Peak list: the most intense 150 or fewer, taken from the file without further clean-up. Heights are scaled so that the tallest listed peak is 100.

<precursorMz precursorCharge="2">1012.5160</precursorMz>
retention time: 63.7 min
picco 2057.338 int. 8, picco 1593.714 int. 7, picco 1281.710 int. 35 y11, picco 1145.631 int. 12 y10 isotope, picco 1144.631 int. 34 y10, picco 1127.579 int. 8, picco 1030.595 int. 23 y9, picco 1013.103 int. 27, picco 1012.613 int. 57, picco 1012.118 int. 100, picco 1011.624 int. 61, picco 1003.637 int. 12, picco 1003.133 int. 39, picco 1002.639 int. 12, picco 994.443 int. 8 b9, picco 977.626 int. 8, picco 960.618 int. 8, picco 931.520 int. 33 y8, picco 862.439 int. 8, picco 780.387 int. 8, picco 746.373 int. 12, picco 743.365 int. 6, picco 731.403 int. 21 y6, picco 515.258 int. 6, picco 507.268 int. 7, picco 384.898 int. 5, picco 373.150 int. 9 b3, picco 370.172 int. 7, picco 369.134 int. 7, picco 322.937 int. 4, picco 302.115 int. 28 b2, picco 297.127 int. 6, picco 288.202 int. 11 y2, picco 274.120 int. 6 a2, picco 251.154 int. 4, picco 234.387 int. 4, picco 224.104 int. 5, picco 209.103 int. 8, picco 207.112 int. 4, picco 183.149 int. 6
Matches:
  DWAAEGLHNVSISQVELR 0.90
Calculated mass: 2023.0123 Da
Precursor mass error: +2.5 ppm
Intensity explained: 33%
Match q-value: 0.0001
Neutral mass: 2023.017 Da
Residues the ladder does not order: D1-W2, A4-L7, S11-I12, S13-E16, L17-R18

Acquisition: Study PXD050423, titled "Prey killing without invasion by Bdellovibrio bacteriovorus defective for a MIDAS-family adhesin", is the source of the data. Sample details: organism: Escherichia coli prey with Bdellovibrio bacteriovorus predator; strain: B. bacteriovorus HD100 Δbd0875 on E. coli S17-1; material: empty bdelloplasts enriched by Percoll gradient; genotype: predator deletion of bd0875 (MIDAS adhesin). Digestion enzyme: trypsin. Fragmentation: HCD; instrument: Q Exactive.